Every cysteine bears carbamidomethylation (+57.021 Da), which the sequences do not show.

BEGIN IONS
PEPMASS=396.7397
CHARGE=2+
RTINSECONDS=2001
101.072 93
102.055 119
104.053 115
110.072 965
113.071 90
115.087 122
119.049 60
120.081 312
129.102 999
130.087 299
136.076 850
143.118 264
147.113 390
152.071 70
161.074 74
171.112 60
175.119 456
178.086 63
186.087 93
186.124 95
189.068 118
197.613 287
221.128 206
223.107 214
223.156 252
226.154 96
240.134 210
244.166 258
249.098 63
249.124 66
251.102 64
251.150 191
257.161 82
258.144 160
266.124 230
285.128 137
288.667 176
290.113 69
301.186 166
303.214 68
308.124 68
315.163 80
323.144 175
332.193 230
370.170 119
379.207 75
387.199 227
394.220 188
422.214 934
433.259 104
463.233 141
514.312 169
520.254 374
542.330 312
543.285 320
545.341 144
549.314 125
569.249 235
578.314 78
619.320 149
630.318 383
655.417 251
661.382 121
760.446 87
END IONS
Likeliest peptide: HLGALGPK (confidence 99%)
PTMs: none; Chemical formula: C36H61N11O9; Monoisotopic mass: 791.4654 Da; Error: -0.7 ppm; Cleavages seen: 6 of 7; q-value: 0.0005; Source protein: SID1 transmembrane family member 2 (Sidt2, Q8CIF6); Protein's organism: Mus musculus; Peptide ends: one end was not made by the enzyme; Order taken from the database: G3-A4
Fragment annotation:
mz,ion
147.113,y(1)
244.166,y(2)
301.186,y(3)
542.330,y(6)
655.417,y(7)
251.150,b(2)
379.207,b(4)
549.314,b(6)
129.102,y(1)-18
130.087,y(1)-17
226.154,y(2)-18
223.156,a(2)
110.072,immonium H

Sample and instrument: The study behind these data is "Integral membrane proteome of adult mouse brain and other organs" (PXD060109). Source species: Mus musculus. The sample: genotype: wild type; material: intestine; extract: integral membrane fraction (carbonate-extracted); time: adult. Proteins were proteolysed with trypsin.